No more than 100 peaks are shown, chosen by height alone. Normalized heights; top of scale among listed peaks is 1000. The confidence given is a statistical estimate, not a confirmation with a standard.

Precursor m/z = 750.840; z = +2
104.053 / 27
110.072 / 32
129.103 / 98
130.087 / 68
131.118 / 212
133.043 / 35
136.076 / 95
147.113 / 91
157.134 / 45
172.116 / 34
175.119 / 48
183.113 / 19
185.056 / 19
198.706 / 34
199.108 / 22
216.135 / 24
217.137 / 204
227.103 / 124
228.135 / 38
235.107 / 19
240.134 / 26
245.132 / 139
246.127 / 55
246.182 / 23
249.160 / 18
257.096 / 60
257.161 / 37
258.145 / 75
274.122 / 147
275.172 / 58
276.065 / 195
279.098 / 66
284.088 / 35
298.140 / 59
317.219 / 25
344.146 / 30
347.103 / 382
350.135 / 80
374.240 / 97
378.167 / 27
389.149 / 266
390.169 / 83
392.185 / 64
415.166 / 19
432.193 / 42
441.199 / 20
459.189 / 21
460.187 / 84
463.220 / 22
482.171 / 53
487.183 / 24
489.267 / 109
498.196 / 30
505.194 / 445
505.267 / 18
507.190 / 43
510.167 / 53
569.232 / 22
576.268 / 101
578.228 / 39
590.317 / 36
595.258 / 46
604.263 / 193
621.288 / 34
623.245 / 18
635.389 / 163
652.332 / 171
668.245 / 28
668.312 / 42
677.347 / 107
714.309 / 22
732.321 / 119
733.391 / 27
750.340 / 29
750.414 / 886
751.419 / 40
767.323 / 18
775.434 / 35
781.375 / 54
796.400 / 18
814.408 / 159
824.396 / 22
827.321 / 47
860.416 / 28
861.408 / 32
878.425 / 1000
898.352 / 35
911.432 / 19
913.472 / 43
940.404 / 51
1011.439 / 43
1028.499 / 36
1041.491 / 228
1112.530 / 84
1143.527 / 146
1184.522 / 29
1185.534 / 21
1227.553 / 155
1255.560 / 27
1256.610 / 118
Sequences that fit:
  LC(+57.02)DAYPEYDVQK, 0.99
Modified residues: carbamidomethylation on C2
Explained intensity: 51%
Order not shown by the fragments: L1-C2
Annotated peaks:
- 147.113: y1 +K
- 275.172: y2 +Q
- 374.240: y3 +V
- 489.267: y4 +D
- 652.332: y5 +Y
- 781.375: y6 +E
- 878.425: y7 +P
- 1041.491: y8 +Y
- 1112.530: y9 +A
- 1227.553: y10 +D
- 274.122: b2 +LC(+57.02)
- 389.149: b3 +D
- 460.187: b4 +A
- 623.245: b5 +Y
- 129.103: y1-H2O
- 130.087: y1-NH3
- 257.161: y2-H2O
- 258.145: y2-NH3
- 860.416: y7-H2O
- 861.408: y7-NH3
- 246.127: a2
- 432.193: a4
- 595.258: a5
- 347.103: internal C(+57.02)DA
- 350.135: internal DAY
- 378.167: internal YDV
- 390.169: internal YPE
- 505.194: internal PEYD
- 510.167: internal C(+57.02)DAY
- 604.263: internal PEYDV
- 732.321: internal PEYDVQ
- 133.043: Imm-C(cam)
- 136.076: Imm-Y

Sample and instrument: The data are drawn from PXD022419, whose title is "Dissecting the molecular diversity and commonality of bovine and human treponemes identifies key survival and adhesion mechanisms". Sample details: organism: Treponema phagedenis; material: cell pellet. Protein digestion was performed with trypsin. Instrument for these spectra: Q Exactive.